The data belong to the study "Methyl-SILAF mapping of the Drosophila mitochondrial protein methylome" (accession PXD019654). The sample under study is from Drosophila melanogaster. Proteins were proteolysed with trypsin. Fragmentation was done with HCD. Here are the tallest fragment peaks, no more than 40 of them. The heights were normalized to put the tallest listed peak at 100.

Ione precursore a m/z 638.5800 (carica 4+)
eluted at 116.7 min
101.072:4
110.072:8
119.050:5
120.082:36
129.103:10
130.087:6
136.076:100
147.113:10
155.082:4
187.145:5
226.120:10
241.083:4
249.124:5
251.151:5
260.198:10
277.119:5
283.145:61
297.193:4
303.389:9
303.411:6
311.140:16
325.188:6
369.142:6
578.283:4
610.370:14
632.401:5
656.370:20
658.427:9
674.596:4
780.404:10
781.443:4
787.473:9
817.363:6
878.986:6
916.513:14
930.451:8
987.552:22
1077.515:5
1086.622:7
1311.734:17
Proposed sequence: YFEEQVGHHLPGAVAEELRELK, probability 90%
PTMs: none
Molecular formula: C115H175N31O35
Monoisotopic mass: 2550.2867 Da
Explained intensity: 80%
Cleavages seen: 10 of 21
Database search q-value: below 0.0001
Organism: Drosophila melanogaster
Precursor neutral mass: 2550.291 Da
Order not fixed by the main ion series: Y1-F2, E3-H8, H9-L10, P11-A13, L18-E20
Identified fragments:
147.113,y1 +K
260.198,y2 +L
658.427,y5 +LRE
787.473,y6 +E
916.513,y7 +E
987.552,y8 +A
1086.622,y9 +V
1311.734,y12 +PGA
656.370,y12++
781.443,y14++ +HL
311.140,b2 +YF
129.103,y1-H2O
130.087,y1-NH3
283.145,a2
155.082,internal PG
226.120,internal PGA
249.124,internal FE-CO
251.151,internal HL
277.119,internal FE
325.188,internal PGAV
101.072,Imm-Q
110.072,Imm-H
120.082,Imm-F
136.076,Imm-Y